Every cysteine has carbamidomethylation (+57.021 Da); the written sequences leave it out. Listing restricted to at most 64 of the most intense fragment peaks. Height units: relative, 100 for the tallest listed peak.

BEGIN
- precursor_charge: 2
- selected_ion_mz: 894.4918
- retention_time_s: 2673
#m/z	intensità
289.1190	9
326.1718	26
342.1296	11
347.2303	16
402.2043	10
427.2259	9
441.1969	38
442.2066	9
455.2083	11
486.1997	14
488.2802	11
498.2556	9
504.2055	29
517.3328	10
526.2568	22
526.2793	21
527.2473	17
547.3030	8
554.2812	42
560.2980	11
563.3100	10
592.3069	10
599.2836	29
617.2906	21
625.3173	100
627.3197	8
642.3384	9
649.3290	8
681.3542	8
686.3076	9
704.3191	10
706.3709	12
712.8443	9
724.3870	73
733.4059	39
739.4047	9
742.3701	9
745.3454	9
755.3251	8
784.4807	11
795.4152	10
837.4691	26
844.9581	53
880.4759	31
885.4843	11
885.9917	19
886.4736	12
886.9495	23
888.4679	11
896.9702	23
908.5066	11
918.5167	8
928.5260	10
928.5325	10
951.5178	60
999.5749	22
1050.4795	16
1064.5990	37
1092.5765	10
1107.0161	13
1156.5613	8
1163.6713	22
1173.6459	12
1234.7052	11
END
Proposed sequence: VPEDLAVIAFTDGIISK
How sure: secure
Mods: none
Elemental formula: C82H134N18O26
Calculated monoisotopic mass: 1786.9717 Da
Share of listed intensity explained: 54%
Cleavages seen: 11 of 16
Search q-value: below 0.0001
Measured neutral mass: 1786.969 Da
Annotation: 326.1718 = b3 | 342.1296 = internal PED | 347.2303 = y3 | 441.1969 = b4 | 517.3328 = y5 | 554.2812 = b5 | 625.3173 = b6 | 706.3709 = b7-H2O | 724.3870 = b7 | 733.4059 = y7 | 837.4691 = b8 | 844.9581 = y16++ | 880.4759 = y8 | 885.4843 = parent-H2O++ | 885.9917 = parent-H2O++ isotope | 908.5066 = b9 | 951.5178 = y9 | 1064.5990 = y10 | 1163.6713 = y11 | 1234.7052 = y12

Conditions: Organism: Flavobacterium sp. F52. Sample conditions: strain: DSM2064 (UW101); material: whole cells; medium: minimal A medium with xyloglucan. The proteins underwent trypsin digestion. Note that the instrument was Orbitrap Fusion.